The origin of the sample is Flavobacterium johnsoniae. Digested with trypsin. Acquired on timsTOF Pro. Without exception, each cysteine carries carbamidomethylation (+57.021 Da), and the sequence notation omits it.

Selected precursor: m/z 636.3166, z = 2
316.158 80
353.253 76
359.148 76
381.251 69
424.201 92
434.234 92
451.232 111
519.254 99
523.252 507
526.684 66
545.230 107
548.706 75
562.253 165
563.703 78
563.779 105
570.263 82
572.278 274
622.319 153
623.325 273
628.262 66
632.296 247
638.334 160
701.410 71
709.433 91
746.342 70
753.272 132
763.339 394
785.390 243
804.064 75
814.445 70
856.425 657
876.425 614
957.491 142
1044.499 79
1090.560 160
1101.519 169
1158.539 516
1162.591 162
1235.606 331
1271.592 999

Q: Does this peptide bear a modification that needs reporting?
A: No modifications to list.

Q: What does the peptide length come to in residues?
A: Residue count: 12.

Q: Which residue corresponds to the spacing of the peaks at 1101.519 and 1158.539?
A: The gap equals 57.020 and corresponds to glycine (G), which has a residue mass of 57.021.

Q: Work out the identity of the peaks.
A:
* 523.252 = y4
* 622.319 = y5
* 632.296 = b7-H2O
* 785.390 = y6
* 856.425 = y7
* 1044.499 = y9
* 1101.519 = y10
* 1158.539 = y11

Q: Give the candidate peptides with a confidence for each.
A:
#1 IGGSTAYVFNDK | high, 99%